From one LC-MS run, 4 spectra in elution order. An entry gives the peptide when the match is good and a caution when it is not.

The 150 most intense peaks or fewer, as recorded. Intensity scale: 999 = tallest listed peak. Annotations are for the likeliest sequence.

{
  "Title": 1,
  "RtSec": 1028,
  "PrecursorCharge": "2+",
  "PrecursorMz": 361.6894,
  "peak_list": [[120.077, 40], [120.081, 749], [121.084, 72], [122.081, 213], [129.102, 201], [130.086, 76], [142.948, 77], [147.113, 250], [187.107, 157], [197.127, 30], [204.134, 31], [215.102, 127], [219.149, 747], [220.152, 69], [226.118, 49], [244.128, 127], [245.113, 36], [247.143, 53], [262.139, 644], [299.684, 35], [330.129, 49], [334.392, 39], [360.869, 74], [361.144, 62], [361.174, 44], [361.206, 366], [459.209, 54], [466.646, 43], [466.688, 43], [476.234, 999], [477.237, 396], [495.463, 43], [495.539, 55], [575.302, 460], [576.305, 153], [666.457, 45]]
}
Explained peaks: none
Ranked matches: no confident match

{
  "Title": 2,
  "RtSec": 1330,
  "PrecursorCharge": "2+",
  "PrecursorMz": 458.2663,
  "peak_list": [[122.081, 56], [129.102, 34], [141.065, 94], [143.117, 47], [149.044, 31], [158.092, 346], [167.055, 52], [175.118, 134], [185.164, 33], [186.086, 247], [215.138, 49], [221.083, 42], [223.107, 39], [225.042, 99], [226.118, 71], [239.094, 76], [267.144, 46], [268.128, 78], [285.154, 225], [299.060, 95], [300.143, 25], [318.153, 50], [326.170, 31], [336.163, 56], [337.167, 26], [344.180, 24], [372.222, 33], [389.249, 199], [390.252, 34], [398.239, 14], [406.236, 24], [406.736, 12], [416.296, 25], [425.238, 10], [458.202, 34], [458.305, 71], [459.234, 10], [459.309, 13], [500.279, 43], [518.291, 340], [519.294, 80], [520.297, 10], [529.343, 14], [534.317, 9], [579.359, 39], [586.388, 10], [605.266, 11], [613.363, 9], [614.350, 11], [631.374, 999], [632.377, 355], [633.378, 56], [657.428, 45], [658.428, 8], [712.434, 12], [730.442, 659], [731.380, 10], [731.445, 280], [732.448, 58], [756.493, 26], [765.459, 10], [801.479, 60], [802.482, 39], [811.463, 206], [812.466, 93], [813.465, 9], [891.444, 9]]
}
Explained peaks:
631.374	y5
730.442	y6
632.377	y5 13C
158.092	a2
518.291	y4
731.445	y6 13C
186.086	b2
285.154	b3
389.249	y3
175.118	y1
519.294	y4 13C
268.128	b3-NH3
801.479	y7
732.448	y6 13C2
633.378	y5 13C2
215.138	int. TI
267.144	b3-H2O
500.279	y4-H2O
802.482	y7 13C
390.252	y3 13C
372.222	y3-NH3
326.170	int. LET-H2O
344.180	int. LET
398.239	b4
712.434	y6-H2O
614.350	y5-NH3
520.297	y4 13C2
613.363	y5-H2O
Ranked matches:
#1 NAVLETIR - confident, 98%
Modifications: none | Explained intensity: 73%

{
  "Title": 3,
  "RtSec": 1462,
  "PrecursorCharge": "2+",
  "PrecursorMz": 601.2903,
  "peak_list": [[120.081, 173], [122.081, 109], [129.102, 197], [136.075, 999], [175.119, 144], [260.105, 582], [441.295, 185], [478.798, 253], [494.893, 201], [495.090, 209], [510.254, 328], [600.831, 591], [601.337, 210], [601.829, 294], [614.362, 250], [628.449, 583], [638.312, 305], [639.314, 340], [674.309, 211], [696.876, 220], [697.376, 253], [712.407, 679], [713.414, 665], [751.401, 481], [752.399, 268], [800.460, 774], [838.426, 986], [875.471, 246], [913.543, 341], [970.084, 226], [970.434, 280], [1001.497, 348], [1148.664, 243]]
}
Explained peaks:
136.075	immonium Y
838.426	y7
751.401	y6
1001.497	y8
510.254	y4
638.312	y5
752.399	y6 13C
674.309	b6-H2O
129.102	y1-H2O
120.081	immonium F
Ranked matches:
#1 EAYSIQDTFK - confident, 98%
Modifications: none | Explained intensity: 35%

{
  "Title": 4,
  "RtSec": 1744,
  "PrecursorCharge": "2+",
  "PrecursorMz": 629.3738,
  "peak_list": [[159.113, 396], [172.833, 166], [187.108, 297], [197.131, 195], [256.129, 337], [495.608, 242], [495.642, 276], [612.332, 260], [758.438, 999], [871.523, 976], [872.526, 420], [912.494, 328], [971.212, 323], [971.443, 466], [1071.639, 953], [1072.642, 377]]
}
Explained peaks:
758.438	y6
871.523	y7
1071.639	y9
872.526	y7 13C
159.113	a2
1072.642	y9 13C
256.129	b3-H2O
187.108	b2
Ranked matches:
#1 SVSIIEQQLLK - fairly confident, 90%
Modifications: none | Explained intensity: 68%

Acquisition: The analysed material came from Spironucleus salmonicida. Recorded for this sample: extract: native anti-HA co-immunoprecipitation eluate. Protease for the digest: trypsin. MS used: Orbitrap Fusion Lumos.